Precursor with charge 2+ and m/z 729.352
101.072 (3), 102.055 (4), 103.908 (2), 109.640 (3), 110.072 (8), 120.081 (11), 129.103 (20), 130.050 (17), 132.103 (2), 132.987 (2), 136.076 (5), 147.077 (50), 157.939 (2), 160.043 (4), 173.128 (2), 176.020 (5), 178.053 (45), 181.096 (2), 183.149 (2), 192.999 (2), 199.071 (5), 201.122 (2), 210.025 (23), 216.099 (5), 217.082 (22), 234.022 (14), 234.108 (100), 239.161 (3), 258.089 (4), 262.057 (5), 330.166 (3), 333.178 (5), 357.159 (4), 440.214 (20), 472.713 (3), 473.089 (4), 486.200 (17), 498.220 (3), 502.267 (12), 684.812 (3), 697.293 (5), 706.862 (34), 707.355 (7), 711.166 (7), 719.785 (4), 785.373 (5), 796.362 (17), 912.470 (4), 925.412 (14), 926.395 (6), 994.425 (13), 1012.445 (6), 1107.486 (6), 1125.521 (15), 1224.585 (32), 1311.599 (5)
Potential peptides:
1) [Gln->pyro-Glu]-QAKEPC[Carbamidomethyl]VESLVSQ (0.99)
Formula: C61H100N16O23S
Calculated monoisotopic mass: 1456.6868 Da
Bond coverage: 8 of 12
Neutral mass: 1456.689 Da
Order taken from the database: Q1-E4, P5-C6
Fragment matches:
ion	m/z
y1	147.08
y2	234.11
y3	333.18
b4	440.21
b6	697.29
b7	796.36
b8	925.41
b9	1012.45
b10	1125.52
b11	1224.59
b12	1311.60
y1-17	130.05
y2-18	216.10
y2-17	217.08
b9-18	994.43
b9-17^2	498.22
internal-SL-28	173.13
internal-SL	201.12
internal-PC[Carbamidomethyl]	258.09
internal-ESL	330.17
internal-PC[Carbamidomethyl]V	357.16
internal-EPC[Carbamidomethyl]V	486.20
immonium Q	101.07
immonium E	102.06

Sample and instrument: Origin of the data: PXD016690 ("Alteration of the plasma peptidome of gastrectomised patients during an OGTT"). The origin of the sample is Homo sapiens. Conditions of this sample: material: blood plasma; extract: acetonitrile precipitation and HLB solid-phase extraction (peptides). Measurement was carried out with no protease digestion. Measured on Q Exactive.